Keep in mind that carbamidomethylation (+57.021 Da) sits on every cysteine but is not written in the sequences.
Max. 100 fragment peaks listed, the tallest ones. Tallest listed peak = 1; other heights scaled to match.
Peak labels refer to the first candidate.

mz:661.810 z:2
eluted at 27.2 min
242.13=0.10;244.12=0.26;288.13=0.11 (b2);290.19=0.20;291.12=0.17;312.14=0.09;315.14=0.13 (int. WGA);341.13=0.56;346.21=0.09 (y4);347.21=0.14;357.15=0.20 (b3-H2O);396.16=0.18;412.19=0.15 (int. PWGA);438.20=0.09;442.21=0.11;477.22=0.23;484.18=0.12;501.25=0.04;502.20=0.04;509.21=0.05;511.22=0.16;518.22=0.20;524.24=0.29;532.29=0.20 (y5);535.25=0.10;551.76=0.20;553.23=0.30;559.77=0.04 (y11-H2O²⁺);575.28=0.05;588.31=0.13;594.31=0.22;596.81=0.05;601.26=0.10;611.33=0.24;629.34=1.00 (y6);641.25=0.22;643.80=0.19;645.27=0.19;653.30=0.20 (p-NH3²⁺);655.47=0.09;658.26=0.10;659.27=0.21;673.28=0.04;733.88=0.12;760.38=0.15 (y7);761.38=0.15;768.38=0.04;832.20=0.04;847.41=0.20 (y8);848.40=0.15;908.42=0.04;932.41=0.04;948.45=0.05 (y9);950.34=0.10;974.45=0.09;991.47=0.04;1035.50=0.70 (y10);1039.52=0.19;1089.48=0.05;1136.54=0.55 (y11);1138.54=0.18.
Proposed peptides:
1) WTSTSMPWGAAK	99%
Chemical formula: C60H87N15O17S; Bonds covered: 8 of 11; Order not fixed by the main ion series: G9-K12

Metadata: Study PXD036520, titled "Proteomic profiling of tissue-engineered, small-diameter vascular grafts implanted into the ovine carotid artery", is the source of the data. The biological source of the sample is Ovis aries. The enzyme used for digestion was trypsin. The instrument used was timsTOF Pro.